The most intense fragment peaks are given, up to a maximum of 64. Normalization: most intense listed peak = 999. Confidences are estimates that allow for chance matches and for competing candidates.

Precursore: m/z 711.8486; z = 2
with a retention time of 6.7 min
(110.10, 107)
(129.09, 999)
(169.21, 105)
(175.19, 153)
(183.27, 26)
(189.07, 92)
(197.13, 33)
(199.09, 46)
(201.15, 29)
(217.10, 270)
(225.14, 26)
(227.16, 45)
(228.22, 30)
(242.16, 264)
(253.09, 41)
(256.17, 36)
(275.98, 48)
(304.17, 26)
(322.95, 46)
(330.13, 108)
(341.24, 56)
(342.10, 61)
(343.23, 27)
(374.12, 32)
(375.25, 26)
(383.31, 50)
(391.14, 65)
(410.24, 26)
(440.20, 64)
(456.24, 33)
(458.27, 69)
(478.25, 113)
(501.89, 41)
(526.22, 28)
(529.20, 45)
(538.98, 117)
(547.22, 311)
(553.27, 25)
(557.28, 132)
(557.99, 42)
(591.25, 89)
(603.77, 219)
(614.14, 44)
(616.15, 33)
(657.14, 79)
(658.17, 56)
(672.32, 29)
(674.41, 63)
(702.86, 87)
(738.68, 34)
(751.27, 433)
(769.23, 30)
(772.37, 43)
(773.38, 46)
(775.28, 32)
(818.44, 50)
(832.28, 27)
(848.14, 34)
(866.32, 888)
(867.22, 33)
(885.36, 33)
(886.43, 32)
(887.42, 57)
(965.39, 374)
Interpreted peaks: 175.19: y1, 189.07: a2, 199.09: b2-H2O, 217.10: b2, 304.17: y2, 330.13: b3, 374.12: y3-NH3, 391.14: y3, 440.20: b4-H2O, 458.27: b4, 478.25: y4, 529.20: a5, 547.22: y9²⁺, 557.28: b5, 591.25: y5, 603.77: y10²⁺, 672.32: b6, 702.86: parent-H2O²⁺, 751.27: y6, 832.28: b7, 866.32: y7, 867.22: y7 isotope, 965.39: y8
Peptide matches:
1. TDLKVDC[+57.0215]LSSER (near certain)
Monoisotopic mass: 1421.6820 Da
Cleavages seen: 10 of 11
Neutral mass: 1421.683 Da

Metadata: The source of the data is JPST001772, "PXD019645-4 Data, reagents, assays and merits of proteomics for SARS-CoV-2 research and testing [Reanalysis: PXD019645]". Cleaved with trypsin. Analysis was carried out on Orbitrap Fusion Lumos. Fragments were measured at unit resolution, so match them within 0.5 m/z.